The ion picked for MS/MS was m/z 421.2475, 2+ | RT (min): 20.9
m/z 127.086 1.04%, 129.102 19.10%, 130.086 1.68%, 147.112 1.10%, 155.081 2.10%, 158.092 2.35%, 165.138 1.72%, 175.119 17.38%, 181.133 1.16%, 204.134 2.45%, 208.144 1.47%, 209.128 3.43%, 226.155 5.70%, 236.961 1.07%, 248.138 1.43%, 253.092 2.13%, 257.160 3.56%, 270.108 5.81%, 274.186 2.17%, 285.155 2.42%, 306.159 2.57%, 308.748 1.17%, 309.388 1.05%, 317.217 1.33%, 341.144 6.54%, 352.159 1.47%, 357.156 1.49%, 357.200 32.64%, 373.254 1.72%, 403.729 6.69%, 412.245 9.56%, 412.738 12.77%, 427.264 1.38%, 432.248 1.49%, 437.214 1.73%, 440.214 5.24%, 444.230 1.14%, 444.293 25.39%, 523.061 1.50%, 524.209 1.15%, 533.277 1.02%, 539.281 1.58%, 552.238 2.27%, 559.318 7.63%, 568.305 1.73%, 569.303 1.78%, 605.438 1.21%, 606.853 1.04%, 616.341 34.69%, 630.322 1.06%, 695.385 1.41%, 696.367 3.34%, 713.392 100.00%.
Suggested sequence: KPNDLVR [good, 90%]
Formula: C36H64N12O11
Intensity explained: 68%
Bond coverage: 4 of 6
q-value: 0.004
Measured neutral mass: 840.480 Da
Termini: one end was not made by the enzyme
Order not shown by the fragments: N3-L5
Interpreted peaks: y1-NH3+ 158.092, y1+ 175.119, b2-H2O+ 208.144, b2-NH3+ 209.128, b2+ 226.155, y2-NH3+ 257.160, y2+ 274.186, y6++ 357.200, precursor-H2O++ 412.245, precursor-NH3++ 412.738, b4-H2O+ 437.214, int(PNDL) 440.214, int(PNDLV) 539.281, b5+ 568.305, y5+ 616.341, y6-H2O+ 695.385, y6-NH3+ 696.367, y6+ 713.392

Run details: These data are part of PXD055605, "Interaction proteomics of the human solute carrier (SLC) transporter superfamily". The sample originates from Homo sapiens. Experimental condition: strain: HEK 293 Jump In T-REx; material: cells; genotype: overexpression of strep-HA-tagged SLC15A3; treatment: doxycycline induction; dose: 1 µg/mL doxycycline; time: 24 h induction; medium: high-glucose DMEM with 10% FBS; extract: StrepTactin affinity purification. Protein cleavage by trypsin. MS instrument: Q Exactive | fragmentation: HCD.